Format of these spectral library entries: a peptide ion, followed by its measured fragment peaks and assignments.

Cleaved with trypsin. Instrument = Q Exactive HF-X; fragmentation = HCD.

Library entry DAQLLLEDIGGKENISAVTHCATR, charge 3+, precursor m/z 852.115
101.0727 : 21 imm. Q
102.0570 : 8 imm. E
155.1199 : 5
159.0788 : 7 a2
175.1213 : 12 y1
182.1313 : 12
183.1154 : 27
187.0738 : 9 b2
200.1420 : 80
201.0896 : 27
210.1265 : 14
211.1105 : 8
228.1373 : 48 IGG internal
246.1593 : 9
259.0962 : 7
281.1644 : 12
282.1478 : 20
299.1755 : 18
315.1340 : 34 b3
317.1971 : 26
330.1332 : 11
359.1242 : 5
383.1979 : 6
410.2095 : 10 b4-H2O
411.1932 : 14 b4-NH3
428.2200 : 36 b4
446.2415 : 35
539.2523 : 6
540.2390 : 7
541.3066 : 12 b5
559.2107 : 5
559.3265 : 32
587.2792 : 6 y5
672.4143 : 29
688.3286 : 11 y6
737.3948 : 17
769.3108 : 15
772.3967 : 7 y15^2
772.8951 : 8 y15^2+i
787.4003 : 6 y7
819.4828 : 62
828.9374 : 7 y16^2
829.4421 : 9 y16^2+i
834.4333 : 5
834.9317 : 8
843.4394 : 100
858.4368 : 7 y8
868.3813 : 8
886.4529 : 8 y17^2
918.5549 : 25
945.4707 : 15 y9
950.9788 : 13 y18^2
951.4756 : 18 y18^2+i
1007.5195 : 20 y19^2
1008.0184 : 29 y19^2+i
1033.5833 : 21
1064.0588 : 13 y20^2
1064.5624 : 21 y20^2+i
1120.6063 : 5 y21^2
1121.1056 : 11 y21^2+i
1147.6260 : 38
1276.6685 : 33
1405.7133 : 23
1476.7520 : 57
How sure: 99%